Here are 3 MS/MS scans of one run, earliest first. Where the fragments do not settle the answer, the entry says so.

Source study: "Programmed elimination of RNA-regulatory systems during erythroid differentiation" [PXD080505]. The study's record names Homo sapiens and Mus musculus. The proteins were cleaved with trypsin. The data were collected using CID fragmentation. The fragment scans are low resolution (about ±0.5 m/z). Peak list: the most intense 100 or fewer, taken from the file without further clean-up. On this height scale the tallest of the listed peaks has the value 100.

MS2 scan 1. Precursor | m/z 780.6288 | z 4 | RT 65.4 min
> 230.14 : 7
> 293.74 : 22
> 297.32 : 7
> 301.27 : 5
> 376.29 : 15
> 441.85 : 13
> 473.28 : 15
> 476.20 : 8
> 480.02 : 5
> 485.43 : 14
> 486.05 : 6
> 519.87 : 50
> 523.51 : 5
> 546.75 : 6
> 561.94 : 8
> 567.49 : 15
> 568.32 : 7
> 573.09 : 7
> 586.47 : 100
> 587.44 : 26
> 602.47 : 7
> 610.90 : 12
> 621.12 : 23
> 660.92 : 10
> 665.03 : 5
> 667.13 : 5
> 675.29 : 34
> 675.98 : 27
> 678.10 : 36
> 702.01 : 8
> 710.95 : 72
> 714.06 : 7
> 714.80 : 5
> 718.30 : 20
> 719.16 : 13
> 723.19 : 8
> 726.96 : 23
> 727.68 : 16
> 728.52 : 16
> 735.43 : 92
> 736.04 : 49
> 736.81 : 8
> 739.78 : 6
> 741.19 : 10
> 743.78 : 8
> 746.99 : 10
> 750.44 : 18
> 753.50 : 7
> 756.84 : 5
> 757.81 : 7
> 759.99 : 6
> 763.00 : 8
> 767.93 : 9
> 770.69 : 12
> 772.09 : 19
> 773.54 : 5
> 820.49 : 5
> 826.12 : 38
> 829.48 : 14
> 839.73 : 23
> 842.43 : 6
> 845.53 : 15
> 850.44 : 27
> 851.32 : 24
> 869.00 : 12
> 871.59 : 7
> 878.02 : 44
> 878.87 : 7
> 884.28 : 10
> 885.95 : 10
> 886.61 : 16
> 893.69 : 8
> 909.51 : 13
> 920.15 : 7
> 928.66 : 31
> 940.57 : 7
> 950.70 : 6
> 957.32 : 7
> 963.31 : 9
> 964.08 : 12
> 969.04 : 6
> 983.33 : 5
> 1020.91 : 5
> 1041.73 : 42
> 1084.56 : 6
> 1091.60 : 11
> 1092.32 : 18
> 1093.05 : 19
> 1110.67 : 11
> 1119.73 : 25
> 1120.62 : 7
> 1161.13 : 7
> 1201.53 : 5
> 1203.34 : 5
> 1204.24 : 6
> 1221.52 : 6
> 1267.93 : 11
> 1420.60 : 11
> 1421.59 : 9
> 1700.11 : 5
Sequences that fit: {"TLNFNEEGDAEEAMVDNW[+15.9949]RPAQPLK[+229.1629]": "85%", "TLNFNEEGDAEEAM[+15.9949]VDNWRPAQPLK[+229.1629]": "10%"}
The site of the modification is ambiguous.
Explained intensity: 48% | Species: Mus musculus | Order not fixed by the main ion series: T1-F4, N5-A10, M14-V15, P20-Q22, P23-L24
Interpreted peaks (best match):
* 586.47 = y3+
* 735.43 = y10++
* 710.95 = b13++
* 519.87 = y7++
* 1041.73 = b18++
* 826.12 = b15++
* 678.10 = y9++
* 675.29 = b12++
* 850.44 = y12++
* 587.44 = y3+ iso1
* 1119.73 = b19++
* 621.12 = y8++
* 293.74 = y3++
* 567.49 = y12+++
* 376.29 = y1+
* 441.85 = y6++
* 610.90 = b11++
* 1091.60 = b10+
* 1267.93 = b22++
* 1420.60 = b13+
* 1110.67 = b19-H2O++
* 885.95 = y13++
* 1421.59 = b13+ iso1
* 476.20 = b4+
* 940.57 = b17++
* 950.70 = y14++
* 1700.11 = y12+
* 301.27 = a3+

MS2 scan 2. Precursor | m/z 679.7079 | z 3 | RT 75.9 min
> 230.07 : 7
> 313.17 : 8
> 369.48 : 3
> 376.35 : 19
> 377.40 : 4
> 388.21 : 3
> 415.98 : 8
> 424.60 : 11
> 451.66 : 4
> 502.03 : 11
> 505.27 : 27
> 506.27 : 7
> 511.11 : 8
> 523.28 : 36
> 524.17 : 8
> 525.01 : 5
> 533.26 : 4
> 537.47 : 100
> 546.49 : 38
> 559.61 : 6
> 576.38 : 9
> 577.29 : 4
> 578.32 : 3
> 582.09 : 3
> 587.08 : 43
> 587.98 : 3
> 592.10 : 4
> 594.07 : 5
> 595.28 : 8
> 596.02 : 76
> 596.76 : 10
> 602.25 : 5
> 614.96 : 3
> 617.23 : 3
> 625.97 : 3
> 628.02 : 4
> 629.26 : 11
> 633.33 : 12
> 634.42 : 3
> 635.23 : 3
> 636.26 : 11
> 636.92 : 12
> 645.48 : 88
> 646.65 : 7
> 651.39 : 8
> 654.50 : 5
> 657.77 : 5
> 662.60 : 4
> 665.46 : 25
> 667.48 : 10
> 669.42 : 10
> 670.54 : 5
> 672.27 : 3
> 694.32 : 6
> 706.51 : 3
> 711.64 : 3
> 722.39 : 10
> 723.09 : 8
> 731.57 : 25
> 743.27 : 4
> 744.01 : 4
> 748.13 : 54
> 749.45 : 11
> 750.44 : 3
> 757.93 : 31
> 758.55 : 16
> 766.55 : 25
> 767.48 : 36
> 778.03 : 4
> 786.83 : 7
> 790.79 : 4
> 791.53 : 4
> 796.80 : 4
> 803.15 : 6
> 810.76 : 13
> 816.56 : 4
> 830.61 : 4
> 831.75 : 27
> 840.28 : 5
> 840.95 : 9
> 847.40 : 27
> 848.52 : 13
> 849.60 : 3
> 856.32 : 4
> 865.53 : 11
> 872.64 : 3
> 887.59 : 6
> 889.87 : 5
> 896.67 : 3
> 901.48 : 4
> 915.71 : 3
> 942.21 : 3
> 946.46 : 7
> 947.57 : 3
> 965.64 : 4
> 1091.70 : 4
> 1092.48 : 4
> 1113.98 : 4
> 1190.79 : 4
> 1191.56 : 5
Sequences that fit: no peptide assigned

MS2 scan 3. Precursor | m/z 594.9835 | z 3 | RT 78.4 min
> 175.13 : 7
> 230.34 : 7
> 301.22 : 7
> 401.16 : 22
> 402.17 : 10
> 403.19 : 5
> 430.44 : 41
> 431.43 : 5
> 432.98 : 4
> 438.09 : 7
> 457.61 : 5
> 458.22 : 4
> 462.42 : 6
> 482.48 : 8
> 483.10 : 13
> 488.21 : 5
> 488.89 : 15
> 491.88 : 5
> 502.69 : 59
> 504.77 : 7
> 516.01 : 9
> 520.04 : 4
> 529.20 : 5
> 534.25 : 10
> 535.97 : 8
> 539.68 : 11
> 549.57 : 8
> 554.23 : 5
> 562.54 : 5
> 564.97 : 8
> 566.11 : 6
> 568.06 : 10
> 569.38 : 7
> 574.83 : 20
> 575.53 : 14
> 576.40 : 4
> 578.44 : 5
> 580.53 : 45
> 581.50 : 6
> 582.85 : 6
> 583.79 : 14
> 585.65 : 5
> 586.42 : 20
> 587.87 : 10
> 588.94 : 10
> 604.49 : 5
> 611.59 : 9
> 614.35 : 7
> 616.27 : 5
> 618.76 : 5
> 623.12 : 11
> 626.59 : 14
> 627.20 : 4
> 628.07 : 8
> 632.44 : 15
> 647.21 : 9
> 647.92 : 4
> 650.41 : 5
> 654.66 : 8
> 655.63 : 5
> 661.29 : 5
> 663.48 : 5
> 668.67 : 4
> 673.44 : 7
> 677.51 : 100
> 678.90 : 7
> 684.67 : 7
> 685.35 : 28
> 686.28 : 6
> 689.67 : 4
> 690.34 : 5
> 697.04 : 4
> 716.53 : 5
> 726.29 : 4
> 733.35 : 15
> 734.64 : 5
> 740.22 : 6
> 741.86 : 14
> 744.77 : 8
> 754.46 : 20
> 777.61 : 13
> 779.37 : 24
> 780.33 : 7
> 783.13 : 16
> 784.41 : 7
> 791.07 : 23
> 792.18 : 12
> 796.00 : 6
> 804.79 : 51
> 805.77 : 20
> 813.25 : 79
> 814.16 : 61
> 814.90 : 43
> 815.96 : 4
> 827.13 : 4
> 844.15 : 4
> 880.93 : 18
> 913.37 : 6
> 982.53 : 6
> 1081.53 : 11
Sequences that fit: {"[+229.1629]-AEVGVPAEFGIWTR plus a sodium ion in place of a proton (+21.982 Da), site not determined": "90%"}
Species: Mus musculus
Interpreted peaks:
* 677.51 = y12++
* 502.69 = b8++
* 804.79 = b13++
* 430.44 = b2+
* 685.35 = b5+
* 779.37 = y6+
* 754.46 = b12++ or a6+
* 586.42 = b4+
* 632.44 = y5+
* 741.86 = y13++
* 575.53 = y4+
* 628.07 = y11++
* 780.33 = y6+ iso1
* 175.13 = y1+
* 301.22 = b1+
* 686.28 = b5+ iso1
* 462.42 = y3+
* 431.43 = b2+ iso1